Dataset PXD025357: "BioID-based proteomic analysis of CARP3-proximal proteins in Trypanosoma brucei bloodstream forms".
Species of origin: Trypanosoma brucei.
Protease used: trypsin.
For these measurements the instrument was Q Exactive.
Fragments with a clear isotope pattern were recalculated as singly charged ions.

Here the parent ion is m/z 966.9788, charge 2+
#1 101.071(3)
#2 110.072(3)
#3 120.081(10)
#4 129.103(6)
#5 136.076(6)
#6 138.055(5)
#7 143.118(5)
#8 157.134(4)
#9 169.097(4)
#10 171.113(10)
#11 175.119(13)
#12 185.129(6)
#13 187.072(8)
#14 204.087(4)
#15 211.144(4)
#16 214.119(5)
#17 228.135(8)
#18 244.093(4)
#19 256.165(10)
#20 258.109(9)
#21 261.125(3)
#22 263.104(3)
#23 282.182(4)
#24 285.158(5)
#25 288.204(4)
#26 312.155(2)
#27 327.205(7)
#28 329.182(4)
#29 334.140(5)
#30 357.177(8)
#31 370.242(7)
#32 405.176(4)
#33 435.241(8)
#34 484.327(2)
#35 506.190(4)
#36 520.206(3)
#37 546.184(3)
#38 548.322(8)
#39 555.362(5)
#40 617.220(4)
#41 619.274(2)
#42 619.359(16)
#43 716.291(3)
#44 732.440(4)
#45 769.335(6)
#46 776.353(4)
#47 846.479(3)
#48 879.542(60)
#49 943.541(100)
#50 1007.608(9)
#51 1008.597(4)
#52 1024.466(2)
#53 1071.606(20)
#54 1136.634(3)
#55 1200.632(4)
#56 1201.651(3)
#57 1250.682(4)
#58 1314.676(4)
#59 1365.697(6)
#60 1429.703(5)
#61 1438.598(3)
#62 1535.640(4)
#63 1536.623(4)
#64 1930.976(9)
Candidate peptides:
* VAGEFDNEQPNLALM(ox)IR, probability 0.99
Monoisotopic mass: 1931.9411 Da
Share of listed intensity explained: 74%
Backbone bonds with an ion: 15 of 16
Protein: Calpain, putative (Tb08.28A12.350, Q57WJ7)
Position in protein: 545-561
Measured neutral mass: 1931.943 Da
Order not fixed by the main ion series: V1-A2
Assignments:
175.119: y1
288.204: y2
435.241: y3
548.322: y4
619.359: y5
732.440: y6
846.479: y7
943.541: y8
1071.606: y9
1200.632: y10
1314.676: y11
1429.703: y12
171.113: b2
228.135: b3
357.177: b4
619.274: b6
484.327: y4-CH4SO
555.362: y5-CH4SO
879.542: y8-CH4SO
1007.608: y9-CH4SO
1250.682: y11-CH4SO
716.291: b7-NH3
143.118: a2
329.182: a4
157.134: int. LA-CO
185.129: int. LA
187.072: int. GE
244.093: int. NE
258.109: int. EQ
261.125: int. LM(ox)
263.104: int. FD
334.140: int. GEF
405.176: int. AGEF
506.190: int. EFDN
101.071: immonium Q
120.081: immonium F